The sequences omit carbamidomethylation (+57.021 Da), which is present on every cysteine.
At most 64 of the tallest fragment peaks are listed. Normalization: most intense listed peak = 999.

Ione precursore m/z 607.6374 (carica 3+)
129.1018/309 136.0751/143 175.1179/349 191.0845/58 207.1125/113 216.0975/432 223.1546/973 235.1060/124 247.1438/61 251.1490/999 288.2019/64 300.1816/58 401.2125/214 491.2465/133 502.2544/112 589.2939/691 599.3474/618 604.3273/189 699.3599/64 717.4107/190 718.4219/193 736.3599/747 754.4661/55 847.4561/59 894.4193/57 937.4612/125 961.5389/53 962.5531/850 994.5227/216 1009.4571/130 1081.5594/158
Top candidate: SQVAALEIDSAFSTPER
Posterior probability: 99%
Not ruled out: none
Modifications: none
Elemental formula: C78H125N21O29
Monoisotopic mass: 1819.8952 Da
Matched intensity: 33%
Bond coverage: 9 of 16
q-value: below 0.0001
Observed mass: 1819.890 Da
Residues the ladder does not order: S1-Q2, V3-E7, S10-A11, P15-E16
Labelled peaks: y1 at 175.1179, y3 at 401.2125, y4 at 502.2544, y5 at 589.2939, y6 at 736.3599, y8 at 894.4193, y9 at 1009.4571, b2 at 216.0975, b7 at 699.3599

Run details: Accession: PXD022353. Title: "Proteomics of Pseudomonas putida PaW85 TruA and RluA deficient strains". The analysed material came from Pseudomonas putida KT2440. Experimental condition: strain: PaW85 (KT2440 isogenic); material: whole cells; genotype: rluA deletion; medium: M9 glucose + casamino acids; time: mid-log phase. Enzyme used for proteolysis: trypsin. Data were collected on LTQ Orbitrap XL.